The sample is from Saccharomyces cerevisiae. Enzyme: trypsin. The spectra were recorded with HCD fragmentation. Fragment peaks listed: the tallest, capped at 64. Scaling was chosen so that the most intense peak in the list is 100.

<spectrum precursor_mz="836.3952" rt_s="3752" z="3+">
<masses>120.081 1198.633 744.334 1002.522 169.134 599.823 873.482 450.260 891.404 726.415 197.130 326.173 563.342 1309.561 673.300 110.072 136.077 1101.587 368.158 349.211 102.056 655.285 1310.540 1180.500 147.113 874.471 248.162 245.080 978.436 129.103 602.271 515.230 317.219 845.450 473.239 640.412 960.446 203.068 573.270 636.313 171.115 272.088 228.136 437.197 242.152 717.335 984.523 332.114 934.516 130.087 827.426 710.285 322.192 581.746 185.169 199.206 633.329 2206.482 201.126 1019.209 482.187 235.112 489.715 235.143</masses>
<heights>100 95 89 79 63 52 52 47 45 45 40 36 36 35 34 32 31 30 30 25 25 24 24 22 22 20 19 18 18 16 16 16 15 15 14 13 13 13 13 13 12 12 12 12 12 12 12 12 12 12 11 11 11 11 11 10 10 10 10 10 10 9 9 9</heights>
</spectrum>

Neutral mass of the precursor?
In daltons, 2506.164, from (m/z − 1.00728) × 3.

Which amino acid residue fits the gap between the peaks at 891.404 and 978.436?
That is a gap of 87.032, so it matches serine (S) (residue mass 87.032).

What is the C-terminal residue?
The residue is lysine (K).

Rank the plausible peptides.
TEHFSAAFSSDEPVEFYITTTK
Estimated confidence: high, 99%

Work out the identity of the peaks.
120.081 -> imm F, 1198.633 -> y10, 744.334 -> b7, 1002.522 -> y8, 169.134 -> internal-PV-CO, 599.823 -> y10^2, 873.482 -> y7, 450.260 -> y4, 891.404 -> b8, 726.415 -> y6, 197.130 -> internal-PV, 326.173 -> internal-EPV, 563.342 -> y5, 1309.561 -> b12, 673.300 -> b6, 110.072 -> imm H, 136.077 -> imm Y, 1101.587 -> y9, 368.158 -> b3, 349.211 -> y3, 102.056 -> imm E, 655.285 -> b6-H2O, 1180.500 -> b11, 147.113 -> y1, 248.162 -> y2, 245.080 -> internal-DE, 978.436 -> b9, 129.103 -> y1-H2O, 602.271 -> b5, 515.230 -> b4, 473.239 -> internal-PVEF, 203.068 -> internal-SD, 437.197 -> b8-H2O^2, 984.523 -> y8-H2O, 332.114 -> internal-SDE, 130.087 -> y1-NH3, 581.746 -> b11-H2O^2, 489.715 -> b9^2

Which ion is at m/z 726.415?
m/z 726.415 is labelled y6, which refers to the last 6 residues (YITTTK), charge 1+.

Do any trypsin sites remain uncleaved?
None.

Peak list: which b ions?
b3, b4, b5, b6, b7, b8, b9, b11 and b12.

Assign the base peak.
m/z 120.081, ion imm F, the immonium ion of phenylalanine.